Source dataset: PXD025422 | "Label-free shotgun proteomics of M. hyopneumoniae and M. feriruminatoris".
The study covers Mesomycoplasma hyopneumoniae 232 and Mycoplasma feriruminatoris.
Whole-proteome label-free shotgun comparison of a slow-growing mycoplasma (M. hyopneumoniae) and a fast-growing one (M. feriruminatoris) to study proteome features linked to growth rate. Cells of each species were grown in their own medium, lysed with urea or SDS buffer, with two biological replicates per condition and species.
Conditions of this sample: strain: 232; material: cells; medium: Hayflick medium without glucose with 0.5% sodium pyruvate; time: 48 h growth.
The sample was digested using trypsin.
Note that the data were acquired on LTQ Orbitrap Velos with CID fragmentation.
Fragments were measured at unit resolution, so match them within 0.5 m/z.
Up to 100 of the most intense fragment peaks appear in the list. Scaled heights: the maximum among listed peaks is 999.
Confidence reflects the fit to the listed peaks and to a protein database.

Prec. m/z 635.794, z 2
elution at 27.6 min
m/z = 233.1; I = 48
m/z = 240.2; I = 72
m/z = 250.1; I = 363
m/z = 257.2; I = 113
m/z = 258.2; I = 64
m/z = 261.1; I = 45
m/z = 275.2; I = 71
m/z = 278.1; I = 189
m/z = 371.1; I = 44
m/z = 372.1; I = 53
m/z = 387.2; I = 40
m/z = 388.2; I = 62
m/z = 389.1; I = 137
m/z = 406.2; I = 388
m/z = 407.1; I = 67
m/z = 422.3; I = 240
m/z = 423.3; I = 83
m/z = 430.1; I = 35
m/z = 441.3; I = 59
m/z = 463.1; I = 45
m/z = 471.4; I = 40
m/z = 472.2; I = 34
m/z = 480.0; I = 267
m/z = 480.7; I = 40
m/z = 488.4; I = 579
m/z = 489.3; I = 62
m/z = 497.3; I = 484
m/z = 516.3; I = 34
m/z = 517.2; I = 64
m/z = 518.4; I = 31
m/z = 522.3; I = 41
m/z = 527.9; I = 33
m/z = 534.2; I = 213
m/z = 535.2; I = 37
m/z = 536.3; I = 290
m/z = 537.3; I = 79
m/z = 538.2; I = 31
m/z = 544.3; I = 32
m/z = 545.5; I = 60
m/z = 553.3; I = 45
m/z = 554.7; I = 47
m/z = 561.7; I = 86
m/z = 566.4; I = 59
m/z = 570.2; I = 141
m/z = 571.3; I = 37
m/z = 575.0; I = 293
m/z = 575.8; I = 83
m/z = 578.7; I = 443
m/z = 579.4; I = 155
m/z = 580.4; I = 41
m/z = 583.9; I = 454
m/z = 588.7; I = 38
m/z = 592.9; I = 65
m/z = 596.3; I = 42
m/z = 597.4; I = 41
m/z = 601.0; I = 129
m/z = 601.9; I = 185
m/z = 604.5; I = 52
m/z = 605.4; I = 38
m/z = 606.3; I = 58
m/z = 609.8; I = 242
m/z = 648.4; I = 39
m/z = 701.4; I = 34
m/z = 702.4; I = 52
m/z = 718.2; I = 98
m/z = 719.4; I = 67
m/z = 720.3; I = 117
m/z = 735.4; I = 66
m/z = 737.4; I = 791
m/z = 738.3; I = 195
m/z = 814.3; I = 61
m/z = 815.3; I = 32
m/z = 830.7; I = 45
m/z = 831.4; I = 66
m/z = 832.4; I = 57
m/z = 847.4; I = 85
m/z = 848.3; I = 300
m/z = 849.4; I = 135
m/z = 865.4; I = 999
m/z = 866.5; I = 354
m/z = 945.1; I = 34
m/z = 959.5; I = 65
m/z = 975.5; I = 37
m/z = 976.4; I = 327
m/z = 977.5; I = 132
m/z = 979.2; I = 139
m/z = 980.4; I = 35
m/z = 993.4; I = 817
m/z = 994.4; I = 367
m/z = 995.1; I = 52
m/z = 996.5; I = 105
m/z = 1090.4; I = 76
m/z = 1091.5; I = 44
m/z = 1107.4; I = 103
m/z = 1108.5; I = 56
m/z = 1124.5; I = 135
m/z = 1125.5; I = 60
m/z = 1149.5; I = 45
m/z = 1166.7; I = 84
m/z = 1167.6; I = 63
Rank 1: NYQQNSNFQK (very high)
PTMs: none
Elemental formula: C54H79N17O19
Monoisotopic mass: 1269.5738 Da
Bond coverage: 9 of 9
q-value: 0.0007
Taxon: Mesomycoplasma hyopneumoniae
Observed mass: 1269.573 Da
Marked peaks:
a_2	250.1
y_2-H2O	257.2
b_2-NH3	261.1
y_2	275.2
b_2	278.1
b_3-H2O	388.2
b_3-NH3	389.1
b_3	406.2
b_3 iso1	407.1
y_3	422.3
y_3 iso1	423.3
y_8-H2O^2	488.4
y_8^2	497.3
b_4-H2O	516.3
b_4-NH3	517.2
b_4	534.2
b_4 iso1	535.2
y_4	536.3
y_4 iso1	537.3
y_9^2	578.7
y_5-NH3	606.3
b_5	648.4
b_6-NH3	718.2
y_6-NH3	720.3
b_6	735.4
y_6	737.4
y_6 iso1	738.3
b_7-H2O	831.4
y_7-H2O	847.4
y_7-NH3	848.3
y_7	865.4
y_7 iso1	866.5
y_8-H2O	975.5
y_8-NH3	976.4
y_8-NH3 iso1	977.5
y_8	993.4
y_8 iso1	994.4
b_8	996.5
b_9-NH3	1107.4
b_9-NH3 iso1	1108.5
b_9	1124.5
b_9 iso1	1125.5